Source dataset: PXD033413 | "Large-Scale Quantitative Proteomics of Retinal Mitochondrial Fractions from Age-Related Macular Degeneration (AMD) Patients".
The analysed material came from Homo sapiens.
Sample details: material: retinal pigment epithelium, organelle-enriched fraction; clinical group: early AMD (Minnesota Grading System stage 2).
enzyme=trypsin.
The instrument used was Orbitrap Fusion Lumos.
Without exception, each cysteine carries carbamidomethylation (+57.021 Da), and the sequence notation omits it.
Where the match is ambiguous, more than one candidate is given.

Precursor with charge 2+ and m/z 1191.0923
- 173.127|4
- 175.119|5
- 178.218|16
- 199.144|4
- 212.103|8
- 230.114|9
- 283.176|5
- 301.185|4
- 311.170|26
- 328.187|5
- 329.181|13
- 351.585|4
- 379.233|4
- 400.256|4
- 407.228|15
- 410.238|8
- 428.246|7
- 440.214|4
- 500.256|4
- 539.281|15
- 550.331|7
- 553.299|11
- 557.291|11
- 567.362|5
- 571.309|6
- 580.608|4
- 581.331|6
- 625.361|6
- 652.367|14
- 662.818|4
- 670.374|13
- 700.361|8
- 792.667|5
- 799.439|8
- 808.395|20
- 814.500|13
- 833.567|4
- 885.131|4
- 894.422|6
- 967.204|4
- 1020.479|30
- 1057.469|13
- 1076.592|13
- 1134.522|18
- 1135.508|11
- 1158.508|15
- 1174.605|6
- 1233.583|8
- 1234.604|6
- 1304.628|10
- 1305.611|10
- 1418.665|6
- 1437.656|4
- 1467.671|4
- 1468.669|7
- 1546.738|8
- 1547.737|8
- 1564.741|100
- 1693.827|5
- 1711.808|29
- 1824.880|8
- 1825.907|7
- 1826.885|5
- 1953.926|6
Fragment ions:
199.144 int(VV)
212.103 b3-H2O
230.114 b3
301.185 a4
311.170 b4-H2O
328.187 int(VVE)
329.181 b4
400.256 a5
407.228 y3
410.238 b5-H2O
428.246 b5
539.281 b6-H2O
557.291 b6
652.367 b7-H2O
670.374 b7
799.439 b8-H2O
808.395 y6
1020.479 y8
1134.522 y9
1233.583 y10
1304.628 y11
1467.671 y12
1468.669 y12 13C
1546.738 y13-H2O
1547.737 y13-H2O 13C
1564.741 y13
1693.827 b16-NH3
1711.808 y14
1824.880 y15
1953.926 y16
Top hit: GATVVELFPYAVNPDHYTPYK (confidence 0.99)
Monoisotopic mass: 2380.1739 Da; Mass error: -1.6 ppm; Explained intensity: 65%; Backbone bonds with an ion: 13 of 20